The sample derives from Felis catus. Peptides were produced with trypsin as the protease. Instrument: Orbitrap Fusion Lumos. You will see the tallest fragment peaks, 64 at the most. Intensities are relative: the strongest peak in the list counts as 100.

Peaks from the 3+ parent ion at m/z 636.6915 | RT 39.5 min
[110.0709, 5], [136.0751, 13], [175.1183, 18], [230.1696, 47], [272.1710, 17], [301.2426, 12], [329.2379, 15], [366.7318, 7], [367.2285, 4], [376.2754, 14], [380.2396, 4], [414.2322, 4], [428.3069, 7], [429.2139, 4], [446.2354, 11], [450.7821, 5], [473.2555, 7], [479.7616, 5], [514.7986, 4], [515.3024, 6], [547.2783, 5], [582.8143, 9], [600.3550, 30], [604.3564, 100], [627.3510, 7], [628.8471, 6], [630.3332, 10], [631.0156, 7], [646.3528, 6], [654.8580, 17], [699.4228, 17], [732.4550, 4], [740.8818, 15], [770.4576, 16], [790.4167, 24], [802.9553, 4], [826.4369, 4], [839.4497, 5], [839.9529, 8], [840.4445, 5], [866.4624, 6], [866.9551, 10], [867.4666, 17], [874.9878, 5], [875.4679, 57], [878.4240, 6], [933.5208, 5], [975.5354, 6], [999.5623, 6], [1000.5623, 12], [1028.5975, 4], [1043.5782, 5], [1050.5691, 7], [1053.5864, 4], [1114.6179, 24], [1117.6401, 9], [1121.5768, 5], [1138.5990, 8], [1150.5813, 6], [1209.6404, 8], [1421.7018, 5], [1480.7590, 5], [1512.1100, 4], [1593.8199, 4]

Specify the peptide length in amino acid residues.
13 residues in total.

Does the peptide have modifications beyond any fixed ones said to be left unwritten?
Yes. What should be reported: a TMT 6/10/11-plex tag on the N-terminus and a TMT 6/10/11-plex tag on K11.

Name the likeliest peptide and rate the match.
[TMT6plex]-VVGDVAYNEAK[TMT6plex]ER (prob. 0.99)

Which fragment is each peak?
{"y1": 175.1183, "y4": 732.4550, "y4 2+": 366.7318, "y6": 975.5354, "y7": 1138.5990, "y8": 1209.6404, "y9 2+": 654.8580, "y11": 1480.7590, "y11 2+": 740.8818, "y12 2+": 790.4167, "b1": 329.2379, "b2": 428.3069, "b4": 600.3550, "b5": 699.4228, "b6": 770.4576, "b7": 933.5208, "b11 2+": 802.9553, "y6-NH3 2+": 479.7616, "y7-NH3": 1121.5768, "a1": 301.2426, "p-NH3 3+": 631.0156, "immonium Y": 136.0751, "tag ion": 230.1696}

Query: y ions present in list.
y1, y4, y6, y7, y8, y9, y11 and y12.

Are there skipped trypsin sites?
1 altogether: after K11.

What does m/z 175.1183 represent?
Assignment for m/z 175.1183: y1, i.e. the last residue (R), charge 1+.